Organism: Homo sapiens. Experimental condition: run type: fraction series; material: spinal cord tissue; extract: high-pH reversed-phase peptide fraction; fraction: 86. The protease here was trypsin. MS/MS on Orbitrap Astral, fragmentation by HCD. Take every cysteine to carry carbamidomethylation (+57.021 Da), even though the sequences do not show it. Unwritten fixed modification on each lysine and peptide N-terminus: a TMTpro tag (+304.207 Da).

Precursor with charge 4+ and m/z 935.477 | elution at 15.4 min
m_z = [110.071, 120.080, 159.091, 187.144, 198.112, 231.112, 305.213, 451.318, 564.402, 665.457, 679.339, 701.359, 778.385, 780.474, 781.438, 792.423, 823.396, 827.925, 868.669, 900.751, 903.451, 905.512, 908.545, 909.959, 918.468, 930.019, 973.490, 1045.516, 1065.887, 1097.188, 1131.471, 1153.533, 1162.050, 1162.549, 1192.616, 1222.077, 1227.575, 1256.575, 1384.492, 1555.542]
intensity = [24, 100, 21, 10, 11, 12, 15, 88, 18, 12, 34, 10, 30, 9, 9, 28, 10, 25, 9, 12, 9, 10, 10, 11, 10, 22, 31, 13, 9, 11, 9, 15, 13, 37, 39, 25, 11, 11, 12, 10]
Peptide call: EMNLIATDPEHVYQFDDFFTLQDTLK (near certain, 99%)
Modifications: only the fixed ones | Elemental formula: C158[13C]14H258N34[15N]4O52S | Monoisotopic mass: 3737.8784 Da
Ions assigned:
120.080,F immonium
451.318,y1
1192.616,b8
679.339,b3
973.490,b14 2+
778.385,b11 2+
792.423,b4
827.925,b12 2+
110.071,H immonium
564.402,y2
1153.533,b17-NH3 2+
305.213,cleaved tag
1162.050,b17 2+
665.457,y3
905.512,b5
908.545,y5
780.474,y4